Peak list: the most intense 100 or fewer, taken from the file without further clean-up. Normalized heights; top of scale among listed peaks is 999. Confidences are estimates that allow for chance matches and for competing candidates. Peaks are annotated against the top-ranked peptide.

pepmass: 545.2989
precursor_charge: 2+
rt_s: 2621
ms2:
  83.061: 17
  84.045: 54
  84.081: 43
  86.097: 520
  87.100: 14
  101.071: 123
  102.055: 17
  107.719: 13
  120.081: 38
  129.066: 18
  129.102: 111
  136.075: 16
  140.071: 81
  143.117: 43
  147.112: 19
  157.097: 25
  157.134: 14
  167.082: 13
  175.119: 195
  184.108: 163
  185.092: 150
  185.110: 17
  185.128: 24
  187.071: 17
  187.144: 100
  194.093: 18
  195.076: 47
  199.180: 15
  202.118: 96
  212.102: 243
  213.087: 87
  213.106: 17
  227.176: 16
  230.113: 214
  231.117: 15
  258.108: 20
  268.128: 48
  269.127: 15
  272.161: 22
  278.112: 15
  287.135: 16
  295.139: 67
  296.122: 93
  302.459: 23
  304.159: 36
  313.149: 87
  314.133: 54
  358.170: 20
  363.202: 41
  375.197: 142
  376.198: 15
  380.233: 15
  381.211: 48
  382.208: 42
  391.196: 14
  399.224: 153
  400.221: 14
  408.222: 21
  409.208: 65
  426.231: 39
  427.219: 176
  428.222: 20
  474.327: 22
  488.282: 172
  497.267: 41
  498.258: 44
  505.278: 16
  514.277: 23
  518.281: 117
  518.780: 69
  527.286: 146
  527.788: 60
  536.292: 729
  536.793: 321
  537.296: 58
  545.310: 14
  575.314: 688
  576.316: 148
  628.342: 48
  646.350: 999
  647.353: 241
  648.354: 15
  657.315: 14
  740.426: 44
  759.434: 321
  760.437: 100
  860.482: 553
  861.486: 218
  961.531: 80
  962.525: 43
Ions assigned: 175.119 (y1), 304.159 (y2), 375.197 (y3), 488.282 (y4), 575.314 (y5), 646.350 (y6), 759.434 (y7), 860.482 (y8), 961.531 (y9), 230.113 (b2), 287.135 (y2-NH3), 358.170 (y3-NH3), 628.342 (y6-H2O), 212.102 (b2-H2O), 213.087 (b2-NH3), 313.149 (b3-H2O), 314.133 (b3-NH3), 426.231 (b4-H2O), 427.219 (b4-NH3), 497.267 (b5-H2O), 498.258 (b5-NH3), 101.071 (a1), 202.118 (a2), 536.292 (parent-H2O 2+), 157.134 (int. LA-CO), 185.128 (int. LA), 272.161 (int. LAS), 84.045 (immonium E-H2O), 86.097 (immonium L/I), 102.055 (immonium E), 87.100 (immonium L/I isotope), 213.106 (b2-H2O isotope), 231.117 (b2 isotope), 376.198 (y3 isotope), 428.222 (b4-NH3 isotope), 536.793 (parent-H2O 2+ isotope), 537.296 (parent-H2O 2+ 2nd isotope), 576.316 (y5 isotope), 647.353 (y6 isotope), 648.354 (y6 2nd isotope), 760.437 (y7 isotope), 861.486 (y8 isotope)
Rank 1: QTTLASLAER (99%)
Calculated mass: 1088.5826 Da
Precursor mass error: +0.6 ppm
Share of listed intensity explained: 76%
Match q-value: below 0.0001
Order taken from the database: none

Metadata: The sample was taken from Nasonia vitripennis. Proteolytic enzyme: trypsin. Mass spectrometer: Q Exactive HF.